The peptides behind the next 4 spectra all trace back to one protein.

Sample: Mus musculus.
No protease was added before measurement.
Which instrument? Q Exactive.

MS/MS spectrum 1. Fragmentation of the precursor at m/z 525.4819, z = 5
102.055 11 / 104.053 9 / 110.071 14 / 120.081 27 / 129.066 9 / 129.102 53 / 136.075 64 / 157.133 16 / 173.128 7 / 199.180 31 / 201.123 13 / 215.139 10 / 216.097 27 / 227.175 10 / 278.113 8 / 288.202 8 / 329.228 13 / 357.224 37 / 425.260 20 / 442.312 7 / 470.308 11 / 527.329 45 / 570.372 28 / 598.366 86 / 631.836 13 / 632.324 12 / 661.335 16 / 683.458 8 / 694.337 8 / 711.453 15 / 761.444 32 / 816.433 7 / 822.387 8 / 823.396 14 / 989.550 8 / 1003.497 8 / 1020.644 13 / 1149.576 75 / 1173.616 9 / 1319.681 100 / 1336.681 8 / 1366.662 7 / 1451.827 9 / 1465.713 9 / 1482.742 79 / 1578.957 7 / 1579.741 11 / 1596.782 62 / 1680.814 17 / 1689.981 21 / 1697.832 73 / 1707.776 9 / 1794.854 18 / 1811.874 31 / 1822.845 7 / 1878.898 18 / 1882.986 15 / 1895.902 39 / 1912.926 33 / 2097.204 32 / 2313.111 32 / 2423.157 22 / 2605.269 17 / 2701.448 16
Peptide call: RSIIGAITNTNYGIC[+57.0215]LDSRRSKQ
Confidence in the match: firm
What each peak is: 129.066 is y1-H2O, 136.075 is imm. Y, 173.128 is internal-SI-CO, 199.180 is internal-II-CO, 201.123 is internal-SI, 215.139 is internal-IT, 216.097 is internal-TN, 227.175 is internal-II, 278.113 is internal-NY, 329.228 is a3, 357.224 is b3, 442.312 is a4, 470.308 is b4, 527.329 is b5, 570.372 is a6, 598.366 is b6, 631.836 is y10 2+, 683.458 is a7, 711.453 is b7, 761.444 is y6, 989.550 is y8, 1149.576 is y9, 1319.681 is y11, 1465.713 is y12-NH3, 1482.742 is y12, 1596.782 is y13, 1680.814 is y14-NH3, 1697.832 is y14, 1794.854 is y15-NH3, 1811.874 is y15, 1895.902 is y16-NH3, 1912.926 is y16

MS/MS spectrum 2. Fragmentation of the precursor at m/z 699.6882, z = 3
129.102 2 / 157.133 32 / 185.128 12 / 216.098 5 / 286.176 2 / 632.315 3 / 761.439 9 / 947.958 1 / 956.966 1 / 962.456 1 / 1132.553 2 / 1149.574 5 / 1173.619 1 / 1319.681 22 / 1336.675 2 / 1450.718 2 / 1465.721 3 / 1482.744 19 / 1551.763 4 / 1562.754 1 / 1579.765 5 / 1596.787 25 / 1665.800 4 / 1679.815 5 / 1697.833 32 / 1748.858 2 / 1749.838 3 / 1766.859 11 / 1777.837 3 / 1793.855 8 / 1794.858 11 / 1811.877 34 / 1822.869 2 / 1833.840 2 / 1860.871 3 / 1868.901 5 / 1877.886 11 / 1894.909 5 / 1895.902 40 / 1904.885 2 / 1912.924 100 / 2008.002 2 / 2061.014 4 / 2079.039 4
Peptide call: AITNTNYGIC[+57.0215]LDSRRSKQ
Confidence in the match: firm
What each peak is: 157.133 is a2, 185.128 is b2, 216.098 is internal-TN, 286.176 is b3, 761.439 is y6, 947.958 is y16-H2O 2+, 956.966 is y16 2+, 1132.553 is y9-NH3, 1149.574 is y9, 1319.681 is y11, 1465.721 is y12-NH3, 1482.744 is y12, 1596.787 is y13, 1679.815 is y14-H2O, 1697.833 is y14, 1793.855 is y15-H2O, 1794.858 is y15-NH3, 1811.877 is y15, 1822.869 is b16, 1894.909 is y16-H2O, 1895.902 is y16-NH3, 1912.924 is y16, 2008.002 is y17-H2O

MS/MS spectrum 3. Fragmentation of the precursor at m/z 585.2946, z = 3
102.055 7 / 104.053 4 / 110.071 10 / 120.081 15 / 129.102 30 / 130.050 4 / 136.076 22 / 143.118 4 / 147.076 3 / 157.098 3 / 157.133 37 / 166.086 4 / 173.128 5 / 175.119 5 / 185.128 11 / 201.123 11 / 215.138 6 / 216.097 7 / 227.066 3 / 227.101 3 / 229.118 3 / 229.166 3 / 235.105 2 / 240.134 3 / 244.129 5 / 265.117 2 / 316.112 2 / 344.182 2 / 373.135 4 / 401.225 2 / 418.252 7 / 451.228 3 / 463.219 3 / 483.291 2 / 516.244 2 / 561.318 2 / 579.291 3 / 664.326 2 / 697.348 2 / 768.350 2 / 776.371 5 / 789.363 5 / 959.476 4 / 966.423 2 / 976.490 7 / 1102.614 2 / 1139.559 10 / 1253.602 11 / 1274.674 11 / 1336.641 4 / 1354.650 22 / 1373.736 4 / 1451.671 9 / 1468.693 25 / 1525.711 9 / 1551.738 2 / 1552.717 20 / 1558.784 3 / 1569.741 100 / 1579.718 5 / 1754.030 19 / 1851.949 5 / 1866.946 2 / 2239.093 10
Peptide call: AITNTNYGIC[+57.0215]LDSRR
Confidence in the match: firm
What each peak is: 136.076 is imm. Y, 157.133 is a2, 175.119 is y1, 185.128 is b2, 201.123 is internal-LD-CO, 215.138 is internal-IT, 216.097 is internal-TN, 229.118 is internal-LD, 401.225 is y3-NH3, 418.252 is y3, 579.291 is precursor-H2O 3+, 776.371 is y13-H2O 2+, 789.363 is y6-NH3, 959.476 is y8-NH3, 976.490 is y8, 1139.559 is y9, 1253.602 is y10, 1354.650 is y11, 1451.671 is y12-NH3, 1468.693 is y12, 1551.738 is y13-H2O, 1552.717 is y13-NH3, 1569.741 is y13

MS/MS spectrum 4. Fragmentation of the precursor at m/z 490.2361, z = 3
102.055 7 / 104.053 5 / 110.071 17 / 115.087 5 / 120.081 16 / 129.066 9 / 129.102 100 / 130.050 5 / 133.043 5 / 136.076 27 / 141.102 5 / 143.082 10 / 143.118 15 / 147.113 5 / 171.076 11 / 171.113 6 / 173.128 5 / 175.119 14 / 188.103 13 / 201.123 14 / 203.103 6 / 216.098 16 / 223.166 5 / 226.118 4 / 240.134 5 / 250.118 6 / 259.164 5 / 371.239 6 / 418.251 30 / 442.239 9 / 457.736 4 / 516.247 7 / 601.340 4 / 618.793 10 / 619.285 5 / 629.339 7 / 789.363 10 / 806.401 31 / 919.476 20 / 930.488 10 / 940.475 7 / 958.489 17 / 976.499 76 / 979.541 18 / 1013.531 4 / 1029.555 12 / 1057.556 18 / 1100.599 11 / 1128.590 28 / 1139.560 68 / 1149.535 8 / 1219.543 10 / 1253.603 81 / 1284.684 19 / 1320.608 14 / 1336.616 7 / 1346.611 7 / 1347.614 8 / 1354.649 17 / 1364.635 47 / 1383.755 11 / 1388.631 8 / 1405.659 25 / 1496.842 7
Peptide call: NTNYGIC[+57.0215]LDSRR
Confidence in the match: firm
What each peak is: 133.043 is imm. C(cam), 136.076 is imm. Y, 143.118 is internal-GI-CO, 171.113 is internal-GI, 175.119 is y1, 188.103 is a2, 216.098 is b2, 418.251 is y3, 516.247 is y4-NH3, 618.793 is y10-NH3 2+, 629.339 is y5-NH3, 789.363 is y6-NH3, 919.476 is y7, 958.489 is y8-H2O, 976.499 is y8, 1139.560 is y9, 1253.603 is y10, 1354.649 is y11

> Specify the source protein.
Colipase (Clps, Q9CQC2).

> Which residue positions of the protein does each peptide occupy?
RSIIGAITNTNYGICLDSRRSKQ (91-113), AITNTNYGICLDSRR (96-110), AITNTNYGICLDSRRSKQ (96-113), NTNYGICLDSRR (99-110).

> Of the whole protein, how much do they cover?
In residues: 23 of 113, or 20%.